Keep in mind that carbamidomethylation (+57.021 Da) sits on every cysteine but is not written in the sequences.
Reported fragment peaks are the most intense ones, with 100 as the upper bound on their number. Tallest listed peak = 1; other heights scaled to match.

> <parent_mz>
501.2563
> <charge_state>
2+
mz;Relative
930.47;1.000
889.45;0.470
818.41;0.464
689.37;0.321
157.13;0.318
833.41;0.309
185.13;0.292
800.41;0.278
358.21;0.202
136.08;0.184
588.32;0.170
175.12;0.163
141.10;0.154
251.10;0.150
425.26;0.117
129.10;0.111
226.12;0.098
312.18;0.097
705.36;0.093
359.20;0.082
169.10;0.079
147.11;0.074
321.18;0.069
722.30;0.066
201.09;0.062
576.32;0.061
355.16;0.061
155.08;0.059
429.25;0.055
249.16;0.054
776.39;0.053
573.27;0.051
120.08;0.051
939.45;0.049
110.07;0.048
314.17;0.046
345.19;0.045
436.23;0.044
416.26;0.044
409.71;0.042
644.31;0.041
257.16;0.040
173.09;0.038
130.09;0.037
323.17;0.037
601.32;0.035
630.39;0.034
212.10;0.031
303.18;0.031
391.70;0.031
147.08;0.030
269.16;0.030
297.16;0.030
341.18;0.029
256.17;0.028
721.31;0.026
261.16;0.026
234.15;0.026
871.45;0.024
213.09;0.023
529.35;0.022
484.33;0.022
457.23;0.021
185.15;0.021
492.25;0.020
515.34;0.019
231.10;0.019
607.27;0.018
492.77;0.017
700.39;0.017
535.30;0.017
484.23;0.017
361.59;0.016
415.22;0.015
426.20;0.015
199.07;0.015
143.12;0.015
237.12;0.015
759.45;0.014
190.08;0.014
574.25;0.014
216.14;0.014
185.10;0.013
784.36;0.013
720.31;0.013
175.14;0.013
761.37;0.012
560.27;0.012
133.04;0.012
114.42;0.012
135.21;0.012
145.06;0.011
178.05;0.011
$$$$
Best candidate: APGAEFAPNK (confidence 99%)
PTMs: none; Precursor mass error: +0.3 ppm; Matched intensity: 37%; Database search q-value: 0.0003; Source protein: Non-POU domain-containing octamer-binding protein (NONO, Q15233); Precursor neutral mass: 1000.498 Da; Termini: one end was not made by the enzyme; Order taken from the database: none
Peaks accounted for: [(120.08, "imm(F)"), (129.10, "y1-H2O"), (130.09, "y1-NH3"), (141.10, "a2"), (147.11, "y1"), (169.10, "b2"), (226.12, "b3"), (261.16, "y2"), (269.16, "a4"), (297.16, "b4"), (341.18, "y3-NH3"), (355.16, "int. PGAE"), (358.21, "y3"), (426.20, "b5"), (429.25, "y4"), (457.23, "y9-NH3 2+"), (492.25, "parent-H2O 2+"), (573.27, "b6"), (576.32, "y5"), (644.31, "b7"), (705.36, "y6"), (776.39, "y7"), (833.41, "y8"), (930.47, "y9")]

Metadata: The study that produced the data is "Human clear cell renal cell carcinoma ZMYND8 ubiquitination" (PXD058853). Sample origin: Homo sapiens. The study asks how the ubiquitin ligase adaptor SPOP modifies ZMYND8 in clear cell renal cell carcinoma and drives mTOR inhibitor resistance. For this dataset, tagged ZMYND8 was co-expressed with ubiquitin and SPOP in 293T cells and immunopurified (anti-HA or anti-Flag) to map ubiquitination sites. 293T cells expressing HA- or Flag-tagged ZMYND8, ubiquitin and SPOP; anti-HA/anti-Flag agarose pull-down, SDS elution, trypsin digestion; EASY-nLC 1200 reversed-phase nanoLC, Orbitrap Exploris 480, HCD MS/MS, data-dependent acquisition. The sample: strain: HEK293T; material: cell lysate immunoprecipitate; genotype: overexpression of tagged ZMYND8, ubiquitin and SPOP. Digestion: trypsin. Fragments with a clear isotope pattern were recalculated as singly charged ions.